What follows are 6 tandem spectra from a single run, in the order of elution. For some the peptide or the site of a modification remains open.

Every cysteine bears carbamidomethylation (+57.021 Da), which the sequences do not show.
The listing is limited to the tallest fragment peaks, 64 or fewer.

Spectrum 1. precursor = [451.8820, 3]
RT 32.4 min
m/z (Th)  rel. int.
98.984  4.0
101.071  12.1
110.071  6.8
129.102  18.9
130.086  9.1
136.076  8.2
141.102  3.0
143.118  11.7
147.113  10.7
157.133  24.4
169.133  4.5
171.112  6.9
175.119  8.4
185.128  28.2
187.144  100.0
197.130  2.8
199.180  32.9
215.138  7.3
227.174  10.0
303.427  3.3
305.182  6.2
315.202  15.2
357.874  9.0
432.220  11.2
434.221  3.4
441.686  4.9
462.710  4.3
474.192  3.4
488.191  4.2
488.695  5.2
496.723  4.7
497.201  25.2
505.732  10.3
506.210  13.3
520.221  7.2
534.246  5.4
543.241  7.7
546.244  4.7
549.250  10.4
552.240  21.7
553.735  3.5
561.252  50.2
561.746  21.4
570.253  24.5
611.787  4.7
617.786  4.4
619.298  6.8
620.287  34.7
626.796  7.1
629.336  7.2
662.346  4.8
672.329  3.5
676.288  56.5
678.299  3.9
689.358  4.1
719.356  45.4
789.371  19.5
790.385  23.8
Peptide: TIEVSAERDPAK, carrying a calcium ion in place of two protons (+37.947 Da) at an undetermined site
Match confidence: strong
Neutral mass: 1352.624 Da
Matched peaks: 129.102 y(1)-H2O, 130.086 y(1)-NH3, 147.113 y(1), 187.144 a(2), 197.130 b(2)-H2O, 215.138 b(2), 315.202 y(3), 462.710 b(8)^2, 496.723 y(9)-H2O^2, 505.732 y(9)^2, 520.221 b(9)^2, 561.252 y(10)-H2O^2, 561.746 y(10)-NH3^2, 570.253 y(10)^2, 617.786 y(11)-H2O^2, 626.796 y(11)^2

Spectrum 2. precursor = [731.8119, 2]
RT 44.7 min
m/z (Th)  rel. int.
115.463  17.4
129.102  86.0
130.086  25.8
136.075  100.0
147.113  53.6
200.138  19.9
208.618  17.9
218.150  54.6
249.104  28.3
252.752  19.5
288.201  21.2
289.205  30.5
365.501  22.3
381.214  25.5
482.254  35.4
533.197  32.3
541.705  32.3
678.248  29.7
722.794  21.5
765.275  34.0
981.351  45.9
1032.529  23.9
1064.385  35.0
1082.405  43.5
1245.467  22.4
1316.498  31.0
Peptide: M[+15.9949]FQD[-18.0106]SASSETYAK
Match confidence: very weak
Alternatives: M[+15.9949]FQDSASSE[-18.0106]TYAK, very weak; M[+15.9949]FQDS[-18.0106]ASSETYAK, very weak; M[+15.9949]FQDSAS[-18.0106]SETYAK, very weak
Neutral mass: 1461.609 Da
Matched peaks (top candidate): 129.102 y(1)-H2O, 130.086 y(1)-NH3, 136.075 immonium Y, 147.113 y(1), 200.138 y(2)-H2O, 218.150 y(2), 381.214 y(3), 482.254 y(4), 678.248 b(6), 722.794 precursor-H2O^2, 765.275 b(7), 981.351 b(9), 1064.385 b(10)-H2O, 1082.405 b(10), 1245.467 b(11), 1316.498 b(12)

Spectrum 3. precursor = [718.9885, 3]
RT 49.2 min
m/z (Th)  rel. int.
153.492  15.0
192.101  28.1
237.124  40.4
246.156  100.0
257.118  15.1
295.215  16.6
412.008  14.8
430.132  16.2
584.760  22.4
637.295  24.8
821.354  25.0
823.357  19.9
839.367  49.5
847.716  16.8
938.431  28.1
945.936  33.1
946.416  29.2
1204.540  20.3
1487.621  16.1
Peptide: YTDSNNKQHEVW[+15.9949]FEDAR
Match confidence: weak
Neutral mass: 2153.944 Da
Matched peaks: 237.124 a(2), 246.156 y(2), 637.295 y(5), 821.354 y(6)-H2O, 823.357 b(7), 839.367 y(6), 938.431 y(7), 945.936 y(15)^2, 1204.540 y(9)

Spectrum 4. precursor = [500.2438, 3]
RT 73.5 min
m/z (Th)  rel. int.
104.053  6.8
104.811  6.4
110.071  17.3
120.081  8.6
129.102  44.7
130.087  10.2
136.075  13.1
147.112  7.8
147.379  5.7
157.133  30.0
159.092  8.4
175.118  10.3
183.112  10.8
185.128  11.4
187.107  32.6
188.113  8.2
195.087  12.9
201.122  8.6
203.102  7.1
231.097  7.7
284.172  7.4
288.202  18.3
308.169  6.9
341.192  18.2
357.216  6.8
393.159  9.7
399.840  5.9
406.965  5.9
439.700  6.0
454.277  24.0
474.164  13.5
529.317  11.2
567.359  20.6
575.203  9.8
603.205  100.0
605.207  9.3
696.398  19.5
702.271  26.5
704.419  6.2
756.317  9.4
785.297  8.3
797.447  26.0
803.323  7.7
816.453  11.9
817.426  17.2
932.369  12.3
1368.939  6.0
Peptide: M[+15.9949]SAE[-18.0106]GEVTEILGHK
Match confidence: very weak
Alternatives: M[+15.9949]SAEGE[-18.0106]VTEILGHK, very weak; M[+15.9949]S[-18.0106]AEGEVTEILGHK, very weak
Neutral mass: 1497.710 Da
Matched peaks (top candidate): 104.053 immonium M, 110.071 immonium H, 129.102 y(1)-H2O, 130.087 y(1)-NH3, 147.112 y(1), 183.112 int(VT-H2O), 195.087 int(GH), 201.122 int(VT), 203.102 int(TE-CO), 231.097 int(TE), 284.172 y(2), 308.169 int(LGH), 341.192 y(3), 454.277 y(4), 474.164 b(5), 567.359 y(5), 603.205 b(6), 696.398 y(6), 702.271 b(7), 797.447 y(7), 803.323 b(8), 932.369 b(9)

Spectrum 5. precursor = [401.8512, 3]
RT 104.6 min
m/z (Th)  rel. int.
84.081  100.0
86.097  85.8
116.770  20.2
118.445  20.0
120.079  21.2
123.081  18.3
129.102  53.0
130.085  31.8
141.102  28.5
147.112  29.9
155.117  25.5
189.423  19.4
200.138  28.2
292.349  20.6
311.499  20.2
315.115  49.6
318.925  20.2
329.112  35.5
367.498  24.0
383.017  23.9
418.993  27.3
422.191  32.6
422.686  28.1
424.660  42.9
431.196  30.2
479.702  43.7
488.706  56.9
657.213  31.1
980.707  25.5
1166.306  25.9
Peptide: NIDFEIVGMK with a calcium ion in place of two protons (+37.947 Da) (unlocalised)
Match confidence: weak
Neutral mass: 1202.532 Da
Matched peaks: 84.081 immonium K-NH3, 86.097 immonium L/I, 120.079 immonium F, 129.102 y(1)-H2O, 130.085 y(1)-NH3, 147.112 y(1), 200.138 a(2), 422.191 y(7)-H2O^2, 422.686 y(7)-NH3^2, 431.196 y(7)^2, 479.702 y(8)-H2O^2, 488.706 y(8)^2, 657.213 b(5)

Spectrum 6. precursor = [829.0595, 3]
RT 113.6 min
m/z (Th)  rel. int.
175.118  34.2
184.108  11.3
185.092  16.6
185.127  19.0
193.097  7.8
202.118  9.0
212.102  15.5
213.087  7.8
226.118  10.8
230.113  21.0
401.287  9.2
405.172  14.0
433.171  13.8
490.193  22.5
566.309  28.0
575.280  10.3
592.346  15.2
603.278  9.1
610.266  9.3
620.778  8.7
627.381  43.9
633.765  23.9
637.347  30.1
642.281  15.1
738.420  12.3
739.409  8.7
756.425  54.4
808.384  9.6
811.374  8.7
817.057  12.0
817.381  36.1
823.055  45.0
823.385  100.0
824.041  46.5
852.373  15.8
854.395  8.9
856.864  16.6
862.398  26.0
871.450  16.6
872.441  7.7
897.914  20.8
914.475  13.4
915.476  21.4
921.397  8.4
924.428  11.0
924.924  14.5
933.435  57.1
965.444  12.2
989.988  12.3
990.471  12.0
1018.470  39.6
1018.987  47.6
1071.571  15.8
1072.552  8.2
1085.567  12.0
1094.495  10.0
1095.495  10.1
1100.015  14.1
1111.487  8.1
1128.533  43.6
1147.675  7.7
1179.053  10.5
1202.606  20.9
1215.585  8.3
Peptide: QTGYGIAAPALSDMSLDEPEIIR and a calcium ion in place of two protons (+37.947 Da), position not fixed by the fragments
Match confidence: strong
Neutral mass: 2484.157 Da
Matched peaks: 175.118 y(1), 185.127 int(IA), 202.118 a(2), 212.102 b(2)-H2O, 213.087 b(2)-NH3, 230.113 b(2), 401.287 y(3), 433.171 b(4)-NH3, 490.193 b(5)-NH3, 603.278 b(6)-NH3, 627.381 y(5), 738.420 y(6)-H2O, 756.425 y(6), 823.055 precursor-H2O^3, 823.385 precursor-NH3^3, 862.398 y(15)^2, 871.450 y(7), 897.914 y(16)^2, 924.428 y(17)-H2O^2, 924.924 y(17)-NH3^2, 933.435 y(17)^2, 1071.571 y(9), 1100.015 y(20)^2, 1128.533 y(21)^2, 1179.053 y(22)^2, 1202.606 y(10)

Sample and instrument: Biological source: Bacillus atrophaeus ATCC 9372. Protein digestion was performed with trypsin. Run on Q Exactive HF.